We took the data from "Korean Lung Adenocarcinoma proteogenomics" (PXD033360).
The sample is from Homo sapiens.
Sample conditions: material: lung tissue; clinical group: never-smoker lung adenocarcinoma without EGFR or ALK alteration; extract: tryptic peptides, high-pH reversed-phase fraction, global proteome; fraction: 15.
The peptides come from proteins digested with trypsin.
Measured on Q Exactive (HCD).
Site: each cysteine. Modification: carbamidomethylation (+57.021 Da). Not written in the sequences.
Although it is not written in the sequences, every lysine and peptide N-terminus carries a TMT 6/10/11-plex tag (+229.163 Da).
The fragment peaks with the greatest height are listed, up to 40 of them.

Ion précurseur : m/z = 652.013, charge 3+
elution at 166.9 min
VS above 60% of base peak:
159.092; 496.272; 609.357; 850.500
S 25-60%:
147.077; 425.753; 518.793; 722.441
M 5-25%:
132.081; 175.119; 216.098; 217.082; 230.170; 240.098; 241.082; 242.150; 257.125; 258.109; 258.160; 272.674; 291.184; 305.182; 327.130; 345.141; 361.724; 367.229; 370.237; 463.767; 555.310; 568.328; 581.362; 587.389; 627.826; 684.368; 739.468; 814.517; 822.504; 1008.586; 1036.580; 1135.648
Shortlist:
1. HEILQWVLQTDSQQ, 99%
Theoretical neutral mass: 1953.0159 Da
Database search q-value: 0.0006
Protein match: Leucine-rich repeat-containing protein 59 (LRRC59, Q96AG4)
Location: 294-307
Protein's organism: Homo sapiens
Order taken from the database: L8-Q13
Fragment ions: 147.077 y1 | 159.092 imm(W) | 216.098 internal-SQ | 217.082 internal-TD | 230.170 cleaved tag | 242.150 internal-LQ | 257.125 y2-H2O | 258.109 y2-NH3 | 305.182 b3^2 | 345.141 y3-NH3 | 361.724 b4^2 | 367.229 b1 | 425.753 b5^2 | 496.272 b2 | 518.793 b6^2 | 568.328 b7^2 | 581.362 a3 | 609.357 b3 | 722.441 b4 | 822.504 a5 | 850.500 b5 | 1008.586 a6 | 1036.580 b6 | 1135.648 b7